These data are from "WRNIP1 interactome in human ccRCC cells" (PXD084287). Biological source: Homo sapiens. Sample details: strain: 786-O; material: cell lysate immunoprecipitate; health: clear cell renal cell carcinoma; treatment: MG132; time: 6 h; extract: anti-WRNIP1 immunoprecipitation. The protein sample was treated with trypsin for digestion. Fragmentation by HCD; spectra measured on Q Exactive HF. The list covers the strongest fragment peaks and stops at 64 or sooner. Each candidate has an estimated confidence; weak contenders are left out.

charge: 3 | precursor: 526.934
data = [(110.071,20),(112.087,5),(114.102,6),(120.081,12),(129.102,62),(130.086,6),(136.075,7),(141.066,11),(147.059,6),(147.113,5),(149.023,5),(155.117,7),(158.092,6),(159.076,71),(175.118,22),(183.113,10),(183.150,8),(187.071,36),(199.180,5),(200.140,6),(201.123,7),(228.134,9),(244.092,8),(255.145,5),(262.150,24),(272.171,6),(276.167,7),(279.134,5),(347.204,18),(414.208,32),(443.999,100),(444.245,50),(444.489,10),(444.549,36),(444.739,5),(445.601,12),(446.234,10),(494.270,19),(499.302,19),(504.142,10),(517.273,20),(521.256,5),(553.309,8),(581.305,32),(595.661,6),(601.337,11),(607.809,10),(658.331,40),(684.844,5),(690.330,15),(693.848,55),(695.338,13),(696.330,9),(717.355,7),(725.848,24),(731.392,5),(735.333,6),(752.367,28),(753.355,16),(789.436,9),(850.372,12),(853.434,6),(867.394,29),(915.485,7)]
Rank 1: KATSC[+71.0371]FPRPM[+15.9949]TPR
Estimated probability: 35%
Not ruled out: something unlisted (65%)
Measured neutral mass: 1577.780 Da
Fragment annotation: y12-64(2+) at 693.85; y11-64(2+) at 658.33; y12(2+) at 725.85; y1 at 175.12; y11(2+) at 690.33; imm(F) at 120.08; b2-17 at 183.11; y5-64 at 553.31; y7-17 at 853.43; y2 at 272.17; y1-17 at 158.09; b2 at 200.14; precursor-17(3+) at 521.26; y2-17 at 255.15; imm(R-17) at 112.09